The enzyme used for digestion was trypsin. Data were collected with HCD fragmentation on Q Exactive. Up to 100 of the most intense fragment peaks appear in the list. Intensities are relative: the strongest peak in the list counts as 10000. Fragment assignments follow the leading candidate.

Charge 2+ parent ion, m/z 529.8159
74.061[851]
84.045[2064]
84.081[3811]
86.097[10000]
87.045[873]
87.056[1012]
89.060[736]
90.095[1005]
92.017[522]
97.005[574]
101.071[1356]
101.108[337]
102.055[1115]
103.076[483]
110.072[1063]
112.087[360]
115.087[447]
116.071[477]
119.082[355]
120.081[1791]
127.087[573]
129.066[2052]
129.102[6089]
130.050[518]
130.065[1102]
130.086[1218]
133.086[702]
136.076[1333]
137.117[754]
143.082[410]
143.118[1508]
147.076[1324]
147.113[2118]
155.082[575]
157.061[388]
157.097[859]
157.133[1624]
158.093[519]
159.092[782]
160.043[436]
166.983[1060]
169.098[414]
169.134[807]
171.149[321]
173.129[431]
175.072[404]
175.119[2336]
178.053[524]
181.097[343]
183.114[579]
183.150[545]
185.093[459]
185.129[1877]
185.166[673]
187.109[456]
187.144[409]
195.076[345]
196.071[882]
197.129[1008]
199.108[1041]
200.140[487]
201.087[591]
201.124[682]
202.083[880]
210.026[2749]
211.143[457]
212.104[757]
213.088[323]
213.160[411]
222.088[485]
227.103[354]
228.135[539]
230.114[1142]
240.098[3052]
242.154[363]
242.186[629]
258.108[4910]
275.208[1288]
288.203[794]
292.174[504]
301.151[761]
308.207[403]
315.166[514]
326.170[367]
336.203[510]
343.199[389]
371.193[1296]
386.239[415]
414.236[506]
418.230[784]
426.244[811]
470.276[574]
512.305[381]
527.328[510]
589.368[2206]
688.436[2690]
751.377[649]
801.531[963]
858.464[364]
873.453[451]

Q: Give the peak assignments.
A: y1+ = 147.113, y2+ = 275.208, y5+ = 589.368, y6+ = 688.436, b1+ = 130.050, b2+ = 258.108, b3+ = 371.193, y1-H2O+ = 129.102, y1-NH3+ = 130.086, b2-H2O+ = 240.098, a1+ = 102.055, a2+ = 230.114, a3+ = 343.199, int VSN = 301.151, int SNL = 315.166, int LVSN = 414.236, Imm-T = 74.061, Imm-Q-NH3 = 84.045, Imm-K-NH3 = 84.081, Imm-L/I = 86.097, Imm-N = 87.056, Imm-Q = 101.071, Imm-K = 101.108

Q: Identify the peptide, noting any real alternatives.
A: {"(fo)-TQLVSNLKK": 0.85, "none of these": 0.15}

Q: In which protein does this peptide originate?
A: Aspartate aminotransferase, mitochondrial (Got2, P05202), residues 356 to 364.

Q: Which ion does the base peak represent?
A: The ion Imm-L/I accounts for m/z 86.097: the immonium ion of leucine or isoleucine.

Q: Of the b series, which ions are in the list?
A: b1, b2 and b3.

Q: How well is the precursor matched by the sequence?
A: The deviation from the calculated m/z of 529.8139 is +3.9 ppm.